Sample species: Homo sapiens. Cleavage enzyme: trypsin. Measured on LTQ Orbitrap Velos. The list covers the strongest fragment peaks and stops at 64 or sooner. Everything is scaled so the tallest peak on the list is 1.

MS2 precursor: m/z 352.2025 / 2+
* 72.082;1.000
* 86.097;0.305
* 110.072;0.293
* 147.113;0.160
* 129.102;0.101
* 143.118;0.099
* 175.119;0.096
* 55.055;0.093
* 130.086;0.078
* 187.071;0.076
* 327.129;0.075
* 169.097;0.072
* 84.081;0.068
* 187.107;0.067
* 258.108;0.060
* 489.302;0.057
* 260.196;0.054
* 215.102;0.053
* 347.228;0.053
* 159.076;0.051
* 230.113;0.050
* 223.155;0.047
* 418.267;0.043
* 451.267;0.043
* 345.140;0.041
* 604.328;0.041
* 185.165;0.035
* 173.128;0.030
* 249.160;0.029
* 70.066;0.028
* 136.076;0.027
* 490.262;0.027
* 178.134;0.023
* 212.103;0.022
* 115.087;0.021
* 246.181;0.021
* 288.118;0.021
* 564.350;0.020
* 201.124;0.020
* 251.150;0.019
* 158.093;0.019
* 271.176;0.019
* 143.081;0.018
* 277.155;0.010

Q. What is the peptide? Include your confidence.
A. VDAASLK
Posterior probability: 0.99

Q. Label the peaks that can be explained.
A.
- 147.113: y(1)
- 260.196: y(2)
- 347.228: y(3)
- 418.267: y(4)
- 489.302: y(5)
- 604.328: y(6)
- 215.102: b(2)
- 129.102: y(1)-H2O
- 130.086: y(1)-NH3
- 201.124: y(4)-NH3++
- 187.107: a(2)
- 115.087: internal AA-CO
- 143.081: internal AA
- 159.076: internal AS
- 187.071: internal DA
- 212.103: internal AAS-H2O
- 230.113: internal AAS
- 258.108: internal DAA
- 345.140: internal DAAS
- 72.082: immonium V
- 84.081: immonium K-NH3
- 86.097: immonium L/I

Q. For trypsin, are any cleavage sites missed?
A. No missed cleavages.

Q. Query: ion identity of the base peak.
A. The peak at m/z 72.082 is assigned to immonium V, which represents the immonium ion of valine.

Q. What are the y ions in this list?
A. y1, y2, y3, y4, y5 and y6.

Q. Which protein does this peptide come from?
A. Decorin (DCN, P07585), residues 236 to 242.